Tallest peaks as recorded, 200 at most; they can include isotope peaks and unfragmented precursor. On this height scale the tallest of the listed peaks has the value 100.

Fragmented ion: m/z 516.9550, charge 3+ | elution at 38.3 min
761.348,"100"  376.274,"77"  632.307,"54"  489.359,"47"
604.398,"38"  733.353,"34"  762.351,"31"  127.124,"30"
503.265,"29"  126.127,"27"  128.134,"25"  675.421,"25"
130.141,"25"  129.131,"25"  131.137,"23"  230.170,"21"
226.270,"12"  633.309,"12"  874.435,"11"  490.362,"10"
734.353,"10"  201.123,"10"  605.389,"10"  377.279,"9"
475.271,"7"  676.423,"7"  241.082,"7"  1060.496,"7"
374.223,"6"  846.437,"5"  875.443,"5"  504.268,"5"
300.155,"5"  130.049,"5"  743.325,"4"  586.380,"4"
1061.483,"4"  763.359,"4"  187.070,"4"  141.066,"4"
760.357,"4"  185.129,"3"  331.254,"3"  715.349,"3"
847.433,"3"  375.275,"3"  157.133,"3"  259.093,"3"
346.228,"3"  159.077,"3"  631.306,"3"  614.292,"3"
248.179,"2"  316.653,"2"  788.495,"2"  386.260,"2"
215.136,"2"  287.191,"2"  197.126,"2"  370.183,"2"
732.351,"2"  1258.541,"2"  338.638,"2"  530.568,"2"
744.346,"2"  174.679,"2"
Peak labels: [(376.27, "y1 +K[TMT6plex]"), (489.36, "y2 +I"), (675.42, "y4 +AD"), (287.19, "b1 +[TMT6plex]-G"), (374.22, "b2 +S"), (503.27, "b3 +E"), (632.31, "b4 +E"), (761.35, "b5 +E"), (874.44, "b6 +L"), (1060.50, "b8 +AD"), (586.38, "y3-H2O"), (614.29, "b4-H2O"), (346.23, "a2"), (475.27, "a3"), (733.35, "a5"), (846.44, "a6"), (157.13, "int LA-CO"), (159.08, "int AD-CO"), (185.13, "int LA"), (187.07, "int AD"), (241.08, "int EE-H2O"), (259.09, "int EE"), (300.16, "int LAD"), (230.17, "intact tag"), (126.13, "reporter"), (127.12, "reporter"), (128.13, "reporter"), (129.13, "reporter"), (130.14, "reporter"), (131.14, "reporter"), (377.28, "y1 13C"), (490.36, "y2 13C"), (504.27, "b3 13C"), (633.31, "b4 13C"), (676.42, "y4 13C"), (734.35, "a5 13C"), (762.35, "b5 13C"), (763.36, "b5 13C2"), (847.43, "a6 13C"), (875.44, "b6 13C")]
Peptide call: [TMT6plex]-GSEEELADIK[TMT6plex]
Estimated probability: 99%
Lower-ranked matches: n/a
Mods: a TMT 6/10/11-plex tag on the N-terminus and a TMT 6/10/11-plex tag on K10; Elemental formula: C61[13C]8H115N13[15N]2O24; Bond coverage: 8 of 9; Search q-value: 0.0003; Taxon: Homo sapiens; Measured neutral mass: 1547.843 Da; Stretches of unproven order: A7-D8

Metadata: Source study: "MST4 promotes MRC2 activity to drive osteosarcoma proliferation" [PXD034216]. Organism(s): Homo sapiens. The sample was digested using trypsin. These are HCD spectra acquired on Orbitrap Fusion.